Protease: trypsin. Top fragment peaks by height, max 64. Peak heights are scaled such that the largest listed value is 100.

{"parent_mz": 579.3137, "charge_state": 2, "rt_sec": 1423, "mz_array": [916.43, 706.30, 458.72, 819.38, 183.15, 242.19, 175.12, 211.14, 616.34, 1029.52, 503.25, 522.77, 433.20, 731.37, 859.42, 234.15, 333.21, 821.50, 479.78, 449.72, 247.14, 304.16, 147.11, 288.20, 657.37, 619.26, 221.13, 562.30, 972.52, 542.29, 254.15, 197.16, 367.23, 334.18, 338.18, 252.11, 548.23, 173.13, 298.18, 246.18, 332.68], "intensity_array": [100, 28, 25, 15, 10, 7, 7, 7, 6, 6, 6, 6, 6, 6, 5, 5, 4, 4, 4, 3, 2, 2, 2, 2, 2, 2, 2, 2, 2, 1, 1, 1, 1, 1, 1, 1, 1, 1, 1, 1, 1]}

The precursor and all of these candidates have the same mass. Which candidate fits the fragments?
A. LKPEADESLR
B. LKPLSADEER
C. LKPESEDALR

B - LKPLSADEER.

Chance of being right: 0.99
Fragment annotation: 175.12 is y1; 183.15 is int(PL-CO); 211.14 is int(PL); 242.19 is b2; 298.18 is int(PLS); 304.16 is y2; 433.20 is y3; 449.72 is y8-H2O^2; 458.72 is y8^2; 522.77 is y9^2; 548.23 is y4; 619.26 is y5; 706.30 is y6; 819.38 is y7; 916.43 is y8